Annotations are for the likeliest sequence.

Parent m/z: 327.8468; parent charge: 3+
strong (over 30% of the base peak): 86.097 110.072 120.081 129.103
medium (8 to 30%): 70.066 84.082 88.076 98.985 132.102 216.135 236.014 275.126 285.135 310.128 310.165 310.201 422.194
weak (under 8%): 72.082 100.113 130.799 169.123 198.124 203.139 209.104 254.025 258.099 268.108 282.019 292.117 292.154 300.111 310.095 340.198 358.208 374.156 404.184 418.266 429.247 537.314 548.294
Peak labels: {"imm. K-NH3": 84.082, "imm. L/I": 86.097, "imm. H": 110.072, "imm. F": 120.081, "y1": 132.102, "internal-SK-H2O": 198.124, "y2": 203.139, "internal-HA": 209.104, "internal-SK": 216.135, "internal-HH": 275.126, "b2": 285.135, "y7-H2O++": 340.198, "internal-AASK": 358.208, "b3-H2O": 404.184, "y4": 418.266, "b3": 422.194}
Putative IDs:
#1 FHHAASKAL, probability 99%
Precursor error: -0.6 ppm
Matched intensity: 62%
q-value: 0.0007
Protein match: Ectopic P granules protein 5 homolog (EPG5, Q9HCE0)
Position in protein: 1362-1370
Species: Homo sapiens
Precursor neutral mass: 980.519 Da
Residues the ladder does not order: F1-H2, S6-K7

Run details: The sample derives from Homo sapiens. Sample conditions: material: leukemic blasts; clinical group: acute myeloid leukemia; extract: MHC class I peptides. Was there a digestion step? No, the peptides were measured without protease treatment. Spectra were acquired on Q Exactive HF.